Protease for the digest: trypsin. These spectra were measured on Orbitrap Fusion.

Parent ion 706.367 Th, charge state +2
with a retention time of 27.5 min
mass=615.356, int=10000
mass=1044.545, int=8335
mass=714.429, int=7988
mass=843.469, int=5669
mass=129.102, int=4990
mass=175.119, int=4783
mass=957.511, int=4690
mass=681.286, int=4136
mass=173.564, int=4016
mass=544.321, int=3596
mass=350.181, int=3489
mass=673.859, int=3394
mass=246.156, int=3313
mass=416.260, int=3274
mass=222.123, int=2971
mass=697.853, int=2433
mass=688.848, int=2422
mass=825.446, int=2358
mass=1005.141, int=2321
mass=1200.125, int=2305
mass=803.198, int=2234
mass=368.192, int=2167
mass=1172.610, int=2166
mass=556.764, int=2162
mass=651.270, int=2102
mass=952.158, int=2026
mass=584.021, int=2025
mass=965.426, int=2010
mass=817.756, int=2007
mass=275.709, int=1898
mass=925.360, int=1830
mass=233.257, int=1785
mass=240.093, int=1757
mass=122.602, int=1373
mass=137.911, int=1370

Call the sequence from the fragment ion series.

With m/z 706.367 and charge 2+, the precursor has a neutral mass of 1410.719 Da.

Take water plus a proton (19.018) as the start and read the y series from the C-terminus:
y1 175.119: +156.101 = R
y2 246.156: +71.037 = A
y4 416.260: +170.104 = possibly A + V, or G + L/I (order not shown)
y5 544.321: +128.061 = Q
y6 615.356: +71.035 = A
y7 714.429: +99.073 = V
y8 843.469: +129.040 = E
y9 957.511: +114.042 = N
y10 1044.545: +87.034 = S
y11 1172.610: +128.065 = Q
From the last y ion to the whole peptide (MH+): 239.12 = a gap that this step does not resolve

Sequence with mass gaps: <gap 239.12>QSNEVAQ<gap 170.104>AR.

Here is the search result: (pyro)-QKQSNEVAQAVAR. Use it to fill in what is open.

(pyro)-QK weighs 239.127, for the gap of 239.12.
AV weighs 170.106, for the gap of 170.104.
Whole peptide: calculated 1410.722 Da, measured 1410.719.

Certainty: 0.99
Assigned peaks:
175.12 → y1
246.16 → y2
416.26 → y4
544.32 → y5
615.36 → y6
714.43 → y7
843.47 → y8
957.51 → y9
1044.55 → y10
1172.61 → y11
368.19 → b3
222.12 → b2-H2O
350.18 → b3-H2O
681.29 → b6-NH3
697.85 → precursor-NH3++